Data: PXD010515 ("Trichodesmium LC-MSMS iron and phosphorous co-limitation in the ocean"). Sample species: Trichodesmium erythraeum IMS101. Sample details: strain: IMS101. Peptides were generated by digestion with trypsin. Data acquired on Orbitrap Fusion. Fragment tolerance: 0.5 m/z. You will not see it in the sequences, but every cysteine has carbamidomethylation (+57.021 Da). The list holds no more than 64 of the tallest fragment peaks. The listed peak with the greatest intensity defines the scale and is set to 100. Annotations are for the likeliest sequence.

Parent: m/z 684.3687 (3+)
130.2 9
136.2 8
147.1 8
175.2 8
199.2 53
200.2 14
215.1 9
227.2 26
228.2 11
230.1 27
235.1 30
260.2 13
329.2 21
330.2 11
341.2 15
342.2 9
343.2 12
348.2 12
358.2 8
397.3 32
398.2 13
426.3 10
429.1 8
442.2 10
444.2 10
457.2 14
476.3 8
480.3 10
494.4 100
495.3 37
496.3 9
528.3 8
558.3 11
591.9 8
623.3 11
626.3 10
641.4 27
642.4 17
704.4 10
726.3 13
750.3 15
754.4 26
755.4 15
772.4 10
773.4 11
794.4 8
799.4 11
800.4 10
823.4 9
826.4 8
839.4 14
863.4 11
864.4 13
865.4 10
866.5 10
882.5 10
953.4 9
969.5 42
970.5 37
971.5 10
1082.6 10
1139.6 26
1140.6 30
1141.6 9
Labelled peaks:
y1	147.1
a2	199.2
b2	227.2
y2	260.2
b3	341.2
y3	397.3
y4-H2O or b9-H2O²⁺	476.3
y4	494.4
y4 13C	495.3
y5-H2O	623.3
y5	641.4
y6	754.4
y6 13C	755.4
y7	882.5
b10 or y9	1082.6
y10	1139.6
Proposed sequence: ILNDVDNQGLSQLFPHLK
Posterior probability: 99%
Next best: none in contention
PTMs: none | Bonds covered: 10 of 17 | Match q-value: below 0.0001 | Protein: glutamate synthase (ferredoxin) (Tery_0466, Q119A1) | Location: 941-958 | Organism: Trichodesmium erythraeum | Neutral mass: 2050.084 Da | Order taken from the database: D4-Q8, G9-S11